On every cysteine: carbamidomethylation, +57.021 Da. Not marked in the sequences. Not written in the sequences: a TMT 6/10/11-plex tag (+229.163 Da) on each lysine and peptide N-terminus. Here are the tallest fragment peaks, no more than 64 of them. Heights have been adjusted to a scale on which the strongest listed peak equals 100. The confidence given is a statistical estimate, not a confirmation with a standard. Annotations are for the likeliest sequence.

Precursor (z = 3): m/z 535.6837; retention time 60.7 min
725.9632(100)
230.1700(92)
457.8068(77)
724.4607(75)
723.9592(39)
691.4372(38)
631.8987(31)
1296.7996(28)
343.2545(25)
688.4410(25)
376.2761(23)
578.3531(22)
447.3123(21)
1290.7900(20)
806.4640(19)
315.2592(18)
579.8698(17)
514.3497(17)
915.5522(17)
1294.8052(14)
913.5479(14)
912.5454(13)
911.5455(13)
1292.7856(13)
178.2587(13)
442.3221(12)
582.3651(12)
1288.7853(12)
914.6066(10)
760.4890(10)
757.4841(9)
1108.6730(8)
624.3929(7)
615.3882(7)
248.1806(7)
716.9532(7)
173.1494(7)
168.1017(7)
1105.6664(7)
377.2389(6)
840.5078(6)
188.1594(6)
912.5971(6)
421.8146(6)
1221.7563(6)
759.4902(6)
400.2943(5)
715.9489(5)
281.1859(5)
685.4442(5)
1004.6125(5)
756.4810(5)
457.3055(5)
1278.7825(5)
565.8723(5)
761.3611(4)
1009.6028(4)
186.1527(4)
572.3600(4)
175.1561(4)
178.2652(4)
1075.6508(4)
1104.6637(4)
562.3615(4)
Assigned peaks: 230.1700 (tag ion), 315.2592 (a1), 343.2545 (b1), 376.2761 (y1), 400.2943 (b3^2+), 442.3221 (b2), 447.3123 (y2), 457.8068 (b4^2+), 514.3497 (b5^2+), 572.3600 (int(VKD)), 578.3531 (y3), 579.8698 (b6^2+), 582.3651 (y6^2+), 615.3882 (b7^2+), 631.8987 (y7^2+), 685.4442 (int(VKDL)), 691.4372 (y4), 806.4640 (y5), 914.6066 (b4)
Call: IVKDLMAK
Estimated confidence: 0.99
PTMs: only the fixed ones; Elemental formula: C65[13C]12H136N13[15N]3O17S; Mass error: -0.7 ppm; Bonds covered: 7 of 7; Observed mass: 1604.029 Da; Order taken from the database: none

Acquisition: The specimen is from Cricetulus griseus. The sample: tmt channels: CHO-K1-IgG cells, CHL-YN-IgG cells, lung tissue (triplicates); fraction: 23. Peptides were produced with trypsin as the protease. The fragmentation method was HCD, and the measurements were made on Orbitrap Fusion Lumos.